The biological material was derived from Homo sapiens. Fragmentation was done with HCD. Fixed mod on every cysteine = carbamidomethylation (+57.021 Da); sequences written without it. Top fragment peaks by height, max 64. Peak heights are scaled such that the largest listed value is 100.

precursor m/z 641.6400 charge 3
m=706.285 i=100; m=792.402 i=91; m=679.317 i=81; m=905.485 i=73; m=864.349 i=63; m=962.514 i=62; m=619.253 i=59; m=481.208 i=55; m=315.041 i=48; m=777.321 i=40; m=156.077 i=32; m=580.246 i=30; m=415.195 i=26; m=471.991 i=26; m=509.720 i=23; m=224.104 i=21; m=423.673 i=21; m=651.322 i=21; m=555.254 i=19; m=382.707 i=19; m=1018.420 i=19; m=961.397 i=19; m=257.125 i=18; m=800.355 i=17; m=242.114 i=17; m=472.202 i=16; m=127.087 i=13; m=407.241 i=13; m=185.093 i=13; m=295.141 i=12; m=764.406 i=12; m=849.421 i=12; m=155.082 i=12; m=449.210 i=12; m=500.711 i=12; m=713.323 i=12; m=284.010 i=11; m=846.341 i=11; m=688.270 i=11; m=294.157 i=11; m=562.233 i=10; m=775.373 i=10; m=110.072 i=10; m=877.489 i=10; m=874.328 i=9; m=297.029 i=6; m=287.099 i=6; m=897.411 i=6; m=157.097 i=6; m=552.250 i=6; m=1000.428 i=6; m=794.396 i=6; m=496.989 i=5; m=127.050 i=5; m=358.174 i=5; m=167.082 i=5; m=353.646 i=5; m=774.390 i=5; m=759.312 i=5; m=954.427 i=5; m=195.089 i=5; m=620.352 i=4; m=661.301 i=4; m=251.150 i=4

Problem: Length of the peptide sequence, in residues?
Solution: A total of 20 residues.

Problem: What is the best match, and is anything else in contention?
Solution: GDNVGHVIIGPSASGM[Oxidation]GTTH (confidence 99%)

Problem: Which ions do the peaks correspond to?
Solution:
mz,ion
156.077,y1
257.125,y2
358.174,y3
415.195,y4
562.233,y5
619.253,y6
706.285,y7
353.646,y7++
777.321,y8
864.349,y9
481.208,y10++
1018.420,y11
509.720,y11++
287.099,b3
580.246,b6
679.317,b7
792.402,b8
905.485,b9
962.514,b10
555.254,y6-CH4SO
688.270,y7-H2O
713.323,y8-CH4SO
759.312,y8-H2O
800.355,y9-CH4SO
846.341,y9-H2O
423.673,y9-H2O++
897.411,y10-CH4SO
449.210,y10-CH4SO++
472.202,y10-H2O++
954.427,y11-CH4SO
500.711,y11-H2O++
661.301,b7-H2O
774.390,b8-H2O
775.373,b8-NH3
552.250,a6
651.322,a7
764.406,a8
877.489,a9
127.087,int(GP-CO)
155.082,int(GP)
157.097,int(VG)
167.082,int(PS-H2O)
185.093,int(PS)
195.089,int(GH)
224.104,int(GPS-H2O)
242.114,int(GPS)
294.157,int(VGH)
407.241,int(GHVI)
110.072,imm. H